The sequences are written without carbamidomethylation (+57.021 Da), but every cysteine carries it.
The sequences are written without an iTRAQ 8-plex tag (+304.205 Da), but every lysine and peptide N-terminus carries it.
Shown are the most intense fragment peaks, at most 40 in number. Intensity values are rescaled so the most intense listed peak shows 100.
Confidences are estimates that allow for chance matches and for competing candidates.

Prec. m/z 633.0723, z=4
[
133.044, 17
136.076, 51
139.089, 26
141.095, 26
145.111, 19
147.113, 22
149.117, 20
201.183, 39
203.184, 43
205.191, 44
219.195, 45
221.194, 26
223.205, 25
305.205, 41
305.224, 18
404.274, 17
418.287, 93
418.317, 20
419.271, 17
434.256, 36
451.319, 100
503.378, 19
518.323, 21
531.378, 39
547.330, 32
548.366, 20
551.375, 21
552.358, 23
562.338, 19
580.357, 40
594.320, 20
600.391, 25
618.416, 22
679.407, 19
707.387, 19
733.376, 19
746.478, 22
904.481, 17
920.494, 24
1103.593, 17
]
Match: LLSQQCSYMGGCFLEK (0.90)
Modified residues: only the fixed ones
Formula: C96[13C]14H177N27[15N]2O32S3
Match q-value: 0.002
Protein match: Dynamin-type G domain-containing protein (SRL, A0ABI7WE53)
Protein positions: 772-787
Neutral mass: 2528.260 Da
Stretches of unproven order: L1-L2, Q5-L14
Peak annotations:
y1	451.32
y2	580.36
b2	531.38
b3	618.42
b4	746.48
b3-H2O	600.39
b7-H2O	1103.59
a2	503.38
imm(C(cam))	133.04
imm(Y)	136.08

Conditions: Origin (species): Felis catus. Recorded for this sample: time: 7 days post-infection. The peptides come from proteins digested with trypsin. Data were collected on TripleTOF 5600.